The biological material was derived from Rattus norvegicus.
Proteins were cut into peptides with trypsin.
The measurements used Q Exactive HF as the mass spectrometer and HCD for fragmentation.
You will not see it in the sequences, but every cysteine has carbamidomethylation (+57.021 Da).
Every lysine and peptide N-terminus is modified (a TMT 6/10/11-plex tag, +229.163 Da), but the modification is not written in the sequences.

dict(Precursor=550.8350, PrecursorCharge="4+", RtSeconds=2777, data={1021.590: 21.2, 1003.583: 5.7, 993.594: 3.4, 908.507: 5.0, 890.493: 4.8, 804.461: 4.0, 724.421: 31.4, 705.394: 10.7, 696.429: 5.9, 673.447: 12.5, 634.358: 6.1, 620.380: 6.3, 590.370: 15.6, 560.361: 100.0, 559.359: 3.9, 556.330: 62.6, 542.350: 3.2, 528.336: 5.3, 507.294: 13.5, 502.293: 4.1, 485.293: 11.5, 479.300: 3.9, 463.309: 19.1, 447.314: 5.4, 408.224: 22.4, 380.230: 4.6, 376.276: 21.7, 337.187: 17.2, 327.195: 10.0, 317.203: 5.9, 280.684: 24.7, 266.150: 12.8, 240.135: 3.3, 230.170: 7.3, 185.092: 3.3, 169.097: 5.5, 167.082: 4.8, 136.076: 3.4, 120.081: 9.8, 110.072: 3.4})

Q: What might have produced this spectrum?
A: SPAAPAPSLPPAAAVLPSK
Est. probability: 99%
Other contenders: nothing close

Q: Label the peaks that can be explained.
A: y3 = 560.361, b4 = 556.330, b6 = 724.421, y3(2+) = 280.684, int. PAAPA = 408.224, y1 = 376.276, b9 = 1021.590, y2 = 463.309, int. PAAP = 337.187, y10(2+) = 590.370, int. PPAAAV = 507.294, int. PAP = 266.150, y4 = 673.447, b3 = 485.293, whole tag = 230.170, a6 = 696.429, b1 = 317.203, b9-H2O = 1003.583, int. PA = 169.097, a4 = 528.336, b8 = 908.507, int. PS-H2O = 167.082, b8-H2O = 890.493, a9 = 993.594, int. PS = 185.092, int. PAA = 240.135, y3-H2O = 542.350

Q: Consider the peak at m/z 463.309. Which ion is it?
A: m/z 463.309 represents y2, namely the last 2 residues (SK), charge 1+.

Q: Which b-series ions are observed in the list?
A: b1, b3, b4, b6, b8 and b9.